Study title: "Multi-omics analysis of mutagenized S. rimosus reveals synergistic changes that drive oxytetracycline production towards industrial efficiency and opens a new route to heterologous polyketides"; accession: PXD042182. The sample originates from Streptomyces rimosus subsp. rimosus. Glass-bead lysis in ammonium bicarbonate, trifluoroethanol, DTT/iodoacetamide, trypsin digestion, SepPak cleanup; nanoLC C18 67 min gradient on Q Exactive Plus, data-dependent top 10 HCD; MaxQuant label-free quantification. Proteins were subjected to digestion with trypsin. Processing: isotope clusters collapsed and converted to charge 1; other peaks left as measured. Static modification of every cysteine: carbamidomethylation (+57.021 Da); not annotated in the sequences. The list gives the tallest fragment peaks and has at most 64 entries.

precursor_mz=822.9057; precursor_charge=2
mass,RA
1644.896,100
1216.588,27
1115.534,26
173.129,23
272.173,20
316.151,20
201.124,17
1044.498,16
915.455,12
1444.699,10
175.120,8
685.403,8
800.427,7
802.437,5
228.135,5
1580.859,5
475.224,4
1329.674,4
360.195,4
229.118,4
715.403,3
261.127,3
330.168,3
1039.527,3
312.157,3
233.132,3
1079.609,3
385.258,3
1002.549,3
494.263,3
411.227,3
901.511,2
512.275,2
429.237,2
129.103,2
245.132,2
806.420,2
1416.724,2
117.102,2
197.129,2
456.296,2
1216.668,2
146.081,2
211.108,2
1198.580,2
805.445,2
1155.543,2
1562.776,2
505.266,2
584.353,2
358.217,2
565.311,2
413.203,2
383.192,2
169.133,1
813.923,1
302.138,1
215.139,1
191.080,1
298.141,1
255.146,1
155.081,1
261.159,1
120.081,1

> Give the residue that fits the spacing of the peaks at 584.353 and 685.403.
Measured gap 101.050 versus residue mass 101.048: a match to threonine (T).

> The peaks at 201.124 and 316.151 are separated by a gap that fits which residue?
For a gap of 115.027, the match is aspartate (D), with residue mass 115.027.

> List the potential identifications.
TVDLTAEDDTQALPR - 99%

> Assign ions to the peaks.
mz,ion
175.120,y_1
272.173,y_2
385.258,y_3
456.296,y_4
584.353,y_5
685.403,y_6
800.427,y_7
915.455,y_8
1044.498,y_9
1115.534,y_10
1216.588,y_11
1329.674,y_12
1444.699,y_13
201.124,b_2
316.151,b_3
429.237,b_4
255.146,y_2-NH3
1198.580,y_11-H2O
298.141,b_3-H2O
411.227,b_4-H2O
512.275,b_5-H2O
173.129,a_2
197.129,int. LT-H2O
215.139,int. LT
229.118,int. DL
302.138,int. TAE
312.157,int. DLT-H2O
330.168,int. DLT